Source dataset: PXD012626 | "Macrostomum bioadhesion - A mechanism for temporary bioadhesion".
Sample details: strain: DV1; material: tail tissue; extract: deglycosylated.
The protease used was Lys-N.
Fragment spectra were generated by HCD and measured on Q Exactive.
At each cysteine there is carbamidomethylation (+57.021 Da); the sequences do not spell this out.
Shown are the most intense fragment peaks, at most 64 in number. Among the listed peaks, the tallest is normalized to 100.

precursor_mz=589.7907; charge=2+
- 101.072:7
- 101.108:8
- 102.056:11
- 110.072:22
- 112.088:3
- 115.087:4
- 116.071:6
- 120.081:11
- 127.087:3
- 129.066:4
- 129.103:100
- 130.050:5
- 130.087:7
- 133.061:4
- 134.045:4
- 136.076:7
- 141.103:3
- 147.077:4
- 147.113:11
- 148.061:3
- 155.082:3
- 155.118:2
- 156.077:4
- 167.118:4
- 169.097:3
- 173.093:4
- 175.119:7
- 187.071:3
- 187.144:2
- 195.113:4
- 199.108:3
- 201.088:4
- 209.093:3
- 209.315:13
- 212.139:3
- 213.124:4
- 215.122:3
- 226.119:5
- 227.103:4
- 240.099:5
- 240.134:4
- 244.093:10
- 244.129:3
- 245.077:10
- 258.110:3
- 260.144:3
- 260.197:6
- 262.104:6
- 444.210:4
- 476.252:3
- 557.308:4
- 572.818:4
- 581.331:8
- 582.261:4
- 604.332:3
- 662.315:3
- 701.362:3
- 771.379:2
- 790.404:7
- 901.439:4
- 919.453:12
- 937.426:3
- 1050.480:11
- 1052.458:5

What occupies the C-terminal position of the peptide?
K = lysine.

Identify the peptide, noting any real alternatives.
1. KMEGETNELK: 99%

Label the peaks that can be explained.
a1 101.11
immonium E 102.06
y1-H2O 129.10
y1-NH3 130.09
y1 147.11
b2 260.14
y2 260.20
y5 604.33
y7 790.40
y9 1050.48

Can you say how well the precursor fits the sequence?
The theoretical m/z is 589.7897, which gives an error of +1.7 ppm.